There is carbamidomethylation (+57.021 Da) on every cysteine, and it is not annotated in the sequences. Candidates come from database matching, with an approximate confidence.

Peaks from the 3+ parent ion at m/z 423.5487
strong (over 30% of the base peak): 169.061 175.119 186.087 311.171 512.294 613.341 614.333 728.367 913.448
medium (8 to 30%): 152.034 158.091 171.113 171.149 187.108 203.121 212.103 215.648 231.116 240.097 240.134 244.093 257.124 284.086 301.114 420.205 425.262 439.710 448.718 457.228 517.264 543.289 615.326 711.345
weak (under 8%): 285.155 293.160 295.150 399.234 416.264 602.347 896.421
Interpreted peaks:
175.12  y1
425.26  y3
512.29  y4
613.34  y5
728.37  y6
913.45  y8
457.23  y8²⁺
186.09  b2
257.12  b3
295.15  y2-NH3
711.35  y6-NH3
420.21  y7-NH3²⁺
896.42  y8-NH3
448.72  y8-NH3²⁺
169.06  b2-NH3
240.10  b3-NH3
158.09  a2
171.11  internal-AV
244.09  internal-QD
285.16  internal-NAV
301.11  internal-GQD
Peptide candidates:
#1 ANAVGQDTSLHR [very strong, 99%]
Mods: none
Monoisotopic mass: 1267.6269 Da
Share of listed intensity explained: 68%
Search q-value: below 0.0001
Species: Ruegeria pomeroyi

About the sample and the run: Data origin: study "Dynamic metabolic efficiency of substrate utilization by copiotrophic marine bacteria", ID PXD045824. Species in the dataset: Alteromonas macleodii and Ruegeria pomeroyi DSS-3. The sample: strain: DSS-3; material: cells; medium: acetate. Proteins were proteolysed with trypsin. Spectra from Orbitrap Fusion.